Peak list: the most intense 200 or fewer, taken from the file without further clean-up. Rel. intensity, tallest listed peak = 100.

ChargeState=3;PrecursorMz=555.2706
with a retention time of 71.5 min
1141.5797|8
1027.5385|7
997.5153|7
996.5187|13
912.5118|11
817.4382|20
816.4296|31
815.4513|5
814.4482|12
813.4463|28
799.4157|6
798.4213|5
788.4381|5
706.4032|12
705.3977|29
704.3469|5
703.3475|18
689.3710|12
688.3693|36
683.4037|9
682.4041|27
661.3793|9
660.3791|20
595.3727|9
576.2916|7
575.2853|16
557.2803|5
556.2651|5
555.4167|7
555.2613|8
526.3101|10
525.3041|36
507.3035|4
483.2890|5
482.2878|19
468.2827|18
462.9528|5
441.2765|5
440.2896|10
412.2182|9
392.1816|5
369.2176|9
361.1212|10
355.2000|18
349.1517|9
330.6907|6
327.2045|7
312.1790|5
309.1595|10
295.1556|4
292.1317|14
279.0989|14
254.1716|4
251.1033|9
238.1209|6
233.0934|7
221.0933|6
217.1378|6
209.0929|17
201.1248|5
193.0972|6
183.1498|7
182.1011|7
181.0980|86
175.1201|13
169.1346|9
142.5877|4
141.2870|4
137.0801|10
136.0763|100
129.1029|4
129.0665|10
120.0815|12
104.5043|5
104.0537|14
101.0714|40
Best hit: YDLMNDVMSLGIHR
Probability correct: 99%
Modified residues: none
Monoisotopic mass: 1662.7858 Da
Precursor mass error: +2.5 ppm
Matched intensity: 32%
Backbone bonds with an ion: 11 of 13
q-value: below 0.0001
Source protein: 2-methoxy-6-polyprenyl-1,4-benzoquinol methylase, mitochondrial (COQ5, P49017)
Taxon: Saccharomyces cerevisiae
Observed mass: 1662.790 Da
Order taken from the database: Y1-D2, G11-I12
Interpreted peaks: 104.0537 M immonium, 136.0763 Y immonium, 137.0801 Y immonium 13C, 175.1201 y1, 251.1033 a2, 279.0989 b2, 295.1556 y2-NH3, 312.1790 y2, 361.1212 internal MND, 392.1816 b3, 482.2878 y4, 483.2890 y4 13C, 595.3727 y5, 682.4041 y6, 683.4037 y6 13C, 813.4463 y7, 814.4482 y7 13C, 815.4513 y7 13C2, 912.5118 y8, 1027.5385 y9, 1141.5797 y10

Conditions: The sample was taken from Saccharomyces cerevisiae. The sample: material: mitochondria; genotype: wild type; method: Orbitrap Exploris 480, DDA positive mode. Protease for the digest: trypsin. How were the ions fragmented? By HCD.